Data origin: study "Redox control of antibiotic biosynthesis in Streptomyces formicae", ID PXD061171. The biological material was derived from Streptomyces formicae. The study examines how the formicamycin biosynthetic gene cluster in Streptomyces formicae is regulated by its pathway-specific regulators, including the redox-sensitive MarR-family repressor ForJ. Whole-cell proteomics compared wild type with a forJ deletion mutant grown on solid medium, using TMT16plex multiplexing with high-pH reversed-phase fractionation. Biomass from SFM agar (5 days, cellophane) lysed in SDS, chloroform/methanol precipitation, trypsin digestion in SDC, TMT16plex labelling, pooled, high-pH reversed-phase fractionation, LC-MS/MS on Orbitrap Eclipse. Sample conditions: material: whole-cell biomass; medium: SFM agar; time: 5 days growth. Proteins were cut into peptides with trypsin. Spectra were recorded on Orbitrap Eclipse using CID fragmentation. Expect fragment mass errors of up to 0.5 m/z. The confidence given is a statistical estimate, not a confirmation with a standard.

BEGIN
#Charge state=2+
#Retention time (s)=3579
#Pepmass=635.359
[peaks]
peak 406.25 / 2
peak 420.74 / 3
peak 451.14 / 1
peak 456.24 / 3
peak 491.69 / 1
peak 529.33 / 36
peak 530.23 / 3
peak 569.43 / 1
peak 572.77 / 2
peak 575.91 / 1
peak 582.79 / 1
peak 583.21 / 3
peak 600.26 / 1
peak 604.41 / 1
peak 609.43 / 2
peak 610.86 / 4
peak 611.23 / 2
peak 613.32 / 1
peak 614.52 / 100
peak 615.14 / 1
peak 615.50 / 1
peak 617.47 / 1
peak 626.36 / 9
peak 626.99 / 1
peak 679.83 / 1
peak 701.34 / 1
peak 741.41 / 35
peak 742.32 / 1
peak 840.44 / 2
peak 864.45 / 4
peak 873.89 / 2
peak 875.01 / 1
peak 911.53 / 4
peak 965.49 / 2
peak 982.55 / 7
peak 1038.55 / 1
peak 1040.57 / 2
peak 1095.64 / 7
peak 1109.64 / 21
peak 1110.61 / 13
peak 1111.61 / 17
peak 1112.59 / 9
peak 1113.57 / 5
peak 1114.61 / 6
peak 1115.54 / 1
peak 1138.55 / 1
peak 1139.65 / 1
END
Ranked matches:
  [TMTpro]-TYGDVAALR (very strong, 99%)
Calculated mass: 1268.7049 Da; Explained intensity: 31%; Bond coverage: 6 of 8; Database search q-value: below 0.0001; From protein: ABC transporter, ATP-binding protein (KY5_7459, A0A291QLS1); Measured neutral mass: 1268.703 Da; Residues the ladder does not order: Y2-D4
Marked peaks: 406.25 b1, 529.33 y5, 530.23 y5 iso1, 741.41 b4, 742.32 b4 iso1, 840.44 b5, 864.45 y8, 911.53 b6, 982.55 b7, 1095.64 b8